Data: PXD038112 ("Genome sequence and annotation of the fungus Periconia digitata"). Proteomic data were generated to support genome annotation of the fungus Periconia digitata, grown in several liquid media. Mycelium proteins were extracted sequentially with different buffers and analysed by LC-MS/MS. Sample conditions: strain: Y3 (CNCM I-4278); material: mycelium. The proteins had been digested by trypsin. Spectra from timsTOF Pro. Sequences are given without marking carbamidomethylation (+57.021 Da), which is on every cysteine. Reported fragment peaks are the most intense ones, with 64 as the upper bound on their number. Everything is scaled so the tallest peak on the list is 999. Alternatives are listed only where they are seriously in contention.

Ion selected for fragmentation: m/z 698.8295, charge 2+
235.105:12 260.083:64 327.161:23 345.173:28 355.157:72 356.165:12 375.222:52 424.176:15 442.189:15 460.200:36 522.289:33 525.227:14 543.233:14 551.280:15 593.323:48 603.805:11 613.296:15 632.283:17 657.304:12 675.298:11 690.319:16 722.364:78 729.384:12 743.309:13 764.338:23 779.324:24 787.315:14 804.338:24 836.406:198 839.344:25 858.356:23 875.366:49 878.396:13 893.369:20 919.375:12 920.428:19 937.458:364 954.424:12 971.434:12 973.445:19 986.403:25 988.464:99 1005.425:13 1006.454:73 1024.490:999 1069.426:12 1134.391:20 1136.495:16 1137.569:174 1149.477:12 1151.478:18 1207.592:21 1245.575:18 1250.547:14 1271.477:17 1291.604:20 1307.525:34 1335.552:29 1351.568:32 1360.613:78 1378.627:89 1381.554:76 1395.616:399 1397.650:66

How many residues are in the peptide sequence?
Residues: 13.

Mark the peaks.
375.222,y3
522.289,y4
593.323,y5
722.364,y6
836.406,y7
937.458,y8
1024.490,y9
1137.569,y10
260.083,b3
460.200,b5
675.298,b7
804.338,b8
875.366,b9
1151.478,b11
1250.547,b12
920.428,y8-NH3
1207.592,y11-NH3
603.805,y11-H2O++
355.157,b4-H2O
442.189,b5-H2O
543.233,b6-H2O
787.315,b8-NH3
1005.425,b10-NH3
690.319,precursor-NH3++
345.173,int(GSIS)

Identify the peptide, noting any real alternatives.
DGSISTNEAFEVK
How sure: 0.99

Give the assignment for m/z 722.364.
The peak at m/z 722.364 belongs to y6, i.e. the last 6 residues (EAFEVK), charge 1+.